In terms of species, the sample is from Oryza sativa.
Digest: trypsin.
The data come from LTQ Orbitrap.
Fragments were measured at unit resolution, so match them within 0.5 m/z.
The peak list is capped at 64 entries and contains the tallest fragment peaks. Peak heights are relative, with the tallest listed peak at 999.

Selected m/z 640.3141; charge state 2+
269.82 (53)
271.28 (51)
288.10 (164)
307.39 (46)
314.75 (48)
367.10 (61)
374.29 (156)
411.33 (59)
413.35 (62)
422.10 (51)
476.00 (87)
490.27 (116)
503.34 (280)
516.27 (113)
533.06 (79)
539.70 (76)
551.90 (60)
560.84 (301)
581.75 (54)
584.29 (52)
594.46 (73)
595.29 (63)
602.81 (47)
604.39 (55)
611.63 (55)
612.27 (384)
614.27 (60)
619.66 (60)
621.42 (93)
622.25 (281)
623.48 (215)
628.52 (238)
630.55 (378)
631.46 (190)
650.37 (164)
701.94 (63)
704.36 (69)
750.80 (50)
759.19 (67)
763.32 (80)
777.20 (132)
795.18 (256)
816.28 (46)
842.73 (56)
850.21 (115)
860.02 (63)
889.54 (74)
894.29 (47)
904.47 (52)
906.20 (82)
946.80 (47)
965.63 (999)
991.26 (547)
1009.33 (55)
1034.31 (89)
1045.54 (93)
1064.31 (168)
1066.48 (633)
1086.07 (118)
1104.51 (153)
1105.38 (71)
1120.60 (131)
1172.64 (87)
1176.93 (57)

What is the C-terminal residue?
Arginine, i.e. R.

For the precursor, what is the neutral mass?
Take the m/z, subtract 1.00728, multiply what remains by 2, and you get 1278.614 Da.

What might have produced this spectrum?
1. NTVDSIFEQAR (confidence 0.99)

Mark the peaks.
965.63 = y8; 612.27 = b6-H2O; 630.55 = b6; 503.34 = y4; 650.37 = y5; 374.29 = y3; 777.20 = b7; 1034.31 = b9; 763.32 = y6; 533.06 = y9²⁺; 889.54 = b8-NH3; 413.35 = b4-NH3

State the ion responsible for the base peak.
m/z 965.63: y8, the last 8 residues (DSIFEQAR), charge 1+.

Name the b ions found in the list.
b6, b7 and b9.

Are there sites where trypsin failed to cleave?
No missed sites.

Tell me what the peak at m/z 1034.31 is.
The ion b9 gives the peak at m/z 1034.31; it corresponds to the first 9 residues (NTVDSIFEQ), charge 1+.